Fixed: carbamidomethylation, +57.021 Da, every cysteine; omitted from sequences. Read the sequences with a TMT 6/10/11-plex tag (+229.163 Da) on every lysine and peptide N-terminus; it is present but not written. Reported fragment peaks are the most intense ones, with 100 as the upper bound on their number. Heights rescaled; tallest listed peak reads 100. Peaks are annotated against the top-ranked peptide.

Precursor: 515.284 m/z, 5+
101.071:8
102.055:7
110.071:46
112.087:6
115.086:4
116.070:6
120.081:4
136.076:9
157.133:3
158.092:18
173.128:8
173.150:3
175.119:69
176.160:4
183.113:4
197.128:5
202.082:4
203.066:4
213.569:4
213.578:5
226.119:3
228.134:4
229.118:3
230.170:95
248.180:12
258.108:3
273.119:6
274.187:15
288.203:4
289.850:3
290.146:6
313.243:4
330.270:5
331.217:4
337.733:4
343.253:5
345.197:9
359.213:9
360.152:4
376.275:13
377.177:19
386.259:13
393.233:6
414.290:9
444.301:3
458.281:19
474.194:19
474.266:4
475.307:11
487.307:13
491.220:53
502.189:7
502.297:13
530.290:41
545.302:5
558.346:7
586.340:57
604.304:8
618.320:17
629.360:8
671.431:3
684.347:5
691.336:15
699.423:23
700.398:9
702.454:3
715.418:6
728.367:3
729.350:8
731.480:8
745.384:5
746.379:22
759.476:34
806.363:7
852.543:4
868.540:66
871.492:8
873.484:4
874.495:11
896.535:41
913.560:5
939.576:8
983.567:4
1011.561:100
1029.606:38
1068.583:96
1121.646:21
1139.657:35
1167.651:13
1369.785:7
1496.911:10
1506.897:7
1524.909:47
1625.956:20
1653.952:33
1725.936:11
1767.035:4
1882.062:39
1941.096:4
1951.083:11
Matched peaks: 175.12 -> y_1 +R; 290.15 -> y_2 +D; 377.18 -> y_3 +S; 491.22 -> y_4 +N; 604.30 -> y_5 +L; 691.34 -> y_6 +S; 806.36 -> y_7 +D; 345.20 -> b_1 +D; 702.45 -> b_2 +K; 759.48 -> b_3 +G; 896.54 -> b_4 +H; 1011.56 -> b_5 +D; 1068.58 -> b_6 +G; 1167.65 -> b_7 +V; 1524.91 -> b_8 +K; 1653.95 -> b_9 +E; 1767.04 -> b_10 +L; 1882.06 -> b_11 +D; 158.09 -> y_1-NH3; 273.12 -> y_2-NH3; 360.15 -> y_3-NH3; 474.19 -> y_4-NH3; 1506.90 -> b_8-H2O; 1951.08 -> b_12-H2O; 731.48 -> a_3; 868.54 -> a_4; 983.57 -> a_5; 1139.66 -> a_7; 1496.91 -> a_8; 1625.96 -> a_9; 202.08 -> internal-NS; 203.07 -> internal-DS; 228.13 -> internal-LN; 229.12 -> internal-LD; 487.31 -> internal-KE; 715.42 -> internal-KELD; 102.06 -> immonium E; 110.07 -> immonium H; 112.09 -> immonium R-NH3; 230.17 -> tag ion
What it could be:
1. DKGHDGVKELDSLNSDR [99%]
Mods: only the fixed ones
Calculated monoisotopic mass: 2571.3861 Da
Bonds covered: 16 of 16
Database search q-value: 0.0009
From protein: D-beta-hydroxybutyrate dehydrogenase, mitochondrial (BDH1, Q02338)
Residues: 90-106
Organism: Homo sapiens
Precursor neutral mass: 2571.384 Da
Order taken from the database: none

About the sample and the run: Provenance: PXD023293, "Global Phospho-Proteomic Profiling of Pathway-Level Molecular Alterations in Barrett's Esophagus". The biological source of the sample is Homo sapiens. Conditions of this sample: material: esophageal biopsy; multiplexed: Barrett's esophagus, paired adjacent normal and non-Barrett's control biopsies. The peptides result from digestion with trypsin. The peptides were measured on Q Exactive HF-X. Fragment peaks have been charge-reduced to 1+ wherever their charge could be determined.